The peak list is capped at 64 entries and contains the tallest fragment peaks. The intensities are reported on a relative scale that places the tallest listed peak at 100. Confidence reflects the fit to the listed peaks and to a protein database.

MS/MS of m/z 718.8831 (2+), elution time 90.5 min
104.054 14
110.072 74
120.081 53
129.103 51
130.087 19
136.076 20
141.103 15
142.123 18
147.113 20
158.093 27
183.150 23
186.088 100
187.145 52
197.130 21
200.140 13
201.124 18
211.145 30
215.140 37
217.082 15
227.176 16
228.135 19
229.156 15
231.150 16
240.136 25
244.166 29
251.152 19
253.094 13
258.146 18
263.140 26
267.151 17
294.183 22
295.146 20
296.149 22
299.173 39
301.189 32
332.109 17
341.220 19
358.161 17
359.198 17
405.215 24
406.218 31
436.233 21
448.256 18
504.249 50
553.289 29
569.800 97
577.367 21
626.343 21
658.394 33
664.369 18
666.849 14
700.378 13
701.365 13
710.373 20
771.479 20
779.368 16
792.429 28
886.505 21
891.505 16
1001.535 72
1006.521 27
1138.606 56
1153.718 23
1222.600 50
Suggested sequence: NALHDDLPLFGPK
Chance of being right: 99%
Mass error: +4.0 ppm
Bonds covered: 10 of 12
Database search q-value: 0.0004
Precursor neutral mass: 1435.752 Da
Residues whose order the peaks leave open: N1-A2, P8-L9
Marked peaks: 110.07: imm(H), 120.08: imm(F), 129.10: y1-H2O, 130.09: y1-NH3, 147.11: y1, 158.09: a2, 183.15: internal-LP-CO, 186.09: b2, 211.15: internal-LP, 244.17: y2, 251.15: internal-LH, 253.09: internal-HD, 299.17: b3, 301.19: y3, 436.23: b4, 448.26: y4, 569.80: y10²⁺, 626.34: y11²⁺, 658.39: y6, 710.37: p-NH3²⁺, 771.48: y7, 779.37: b7, 886.51: y8, 1001.54: y9

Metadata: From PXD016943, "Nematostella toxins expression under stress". The sample material stems from Nematostella vectensis. Three female polyps per tube frozen in liquid nitrogen, lysed in 8 M urea/400 mM ammonium bicarbonate, centrifuged, BCA assay; 10 µg protein analysed by LC-MS/MS on Q Exactive Plus, label-free quantification, technical triplicates. Sample details: material: whole polyps (3 females pooled); strain: North Carolina population; treatment: control (20 °C, normal conditions). Proteins were cut into peptides with trypsin. Precursors were fragmented using HCD.